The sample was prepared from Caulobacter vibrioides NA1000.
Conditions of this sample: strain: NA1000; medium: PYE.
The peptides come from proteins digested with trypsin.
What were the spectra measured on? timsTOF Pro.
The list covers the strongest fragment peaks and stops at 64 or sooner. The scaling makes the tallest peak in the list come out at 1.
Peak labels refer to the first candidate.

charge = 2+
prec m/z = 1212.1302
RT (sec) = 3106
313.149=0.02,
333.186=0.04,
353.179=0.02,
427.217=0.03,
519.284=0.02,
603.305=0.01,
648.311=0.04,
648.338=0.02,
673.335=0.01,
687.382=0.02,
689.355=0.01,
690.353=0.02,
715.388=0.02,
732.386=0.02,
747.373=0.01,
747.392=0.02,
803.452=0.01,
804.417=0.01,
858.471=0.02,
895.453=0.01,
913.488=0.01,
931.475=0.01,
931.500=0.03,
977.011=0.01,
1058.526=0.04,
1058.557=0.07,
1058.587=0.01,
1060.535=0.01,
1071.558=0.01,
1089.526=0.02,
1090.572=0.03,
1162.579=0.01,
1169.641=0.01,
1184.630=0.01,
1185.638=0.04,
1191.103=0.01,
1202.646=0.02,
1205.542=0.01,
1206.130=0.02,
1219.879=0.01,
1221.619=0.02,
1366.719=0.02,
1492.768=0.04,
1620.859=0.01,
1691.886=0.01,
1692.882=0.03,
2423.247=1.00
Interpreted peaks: 333.186 y3 | 519.284 y5 | 648.338 y6 | 747.392 y7 | 1058.557 y10 | 1221.619 y11 | 1492.768 y14 | 1691.886 y16 | 732.386 b7 | 931.500 b9 | 1202.646 b12 | 353.179 b4-H2O | 913.488 b9-H2O | 1071.558 b11-H2O | 1184.630 b12-H2O | 1185.638 b12-NH3 | 2423.247 precursor
Potential peptides: {"IEGATFLAQGTLYPDVVESVSAR": "90%"}
Modified residues: none
Error: +3.2 ppm
Explained intensity: 73%
Backbone bonds with an ion: 8 of 22
Protein's organism: Caulobacter vibrioides